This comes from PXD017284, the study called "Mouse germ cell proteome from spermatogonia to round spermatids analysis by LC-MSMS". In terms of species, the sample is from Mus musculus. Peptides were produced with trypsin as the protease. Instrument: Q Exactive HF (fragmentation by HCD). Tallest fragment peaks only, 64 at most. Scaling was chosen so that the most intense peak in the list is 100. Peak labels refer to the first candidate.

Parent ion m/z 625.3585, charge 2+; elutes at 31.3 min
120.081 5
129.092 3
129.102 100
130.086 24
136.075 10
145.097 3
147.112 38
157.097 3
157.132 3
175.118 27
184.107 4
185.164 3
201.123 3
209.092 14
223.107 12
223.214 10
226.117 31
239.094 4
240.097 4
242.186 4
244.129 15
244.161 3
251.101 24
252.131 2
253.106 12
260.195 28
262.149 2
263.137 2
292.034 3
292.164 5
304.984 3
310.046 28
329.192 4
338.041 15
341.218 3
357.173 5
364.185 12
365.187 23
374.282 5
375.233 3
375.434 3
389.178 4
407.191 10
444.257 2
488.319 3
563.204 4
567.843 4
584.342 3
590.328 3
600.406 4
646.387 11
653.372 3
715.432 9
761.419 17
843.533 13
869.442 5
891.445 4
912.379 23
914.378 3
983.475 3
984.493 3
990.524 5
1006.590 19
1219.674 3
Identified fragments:
y_1 +K: 147.112
y_2 +L: 260.195
y_5 +IQV: 600.406
y_6 +D: 715.432
y_7 +K: 843.533
y_8 +Y: 1006.590
y_9^2 +K: 567.843
b_2 +DK: 244.129
b_3 +Y: 407.191
b_7: 891.445
b_8 +V: 990.524
y_1-H2O: 129.102
y_1-NH3: 130.086
y_2-H2O: 242.186
b_2-H2O: 226.117
b_3-H2O: 389.178
IQV internal: 341.218
DIQ internal: 357.173
immonium Y: 136.075
Proposed sequence: DKYKDIQVLK, 99%
Modifications: none | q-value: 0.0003 | Taxon: Mus musculus | Neutral mass: 1248.702 Da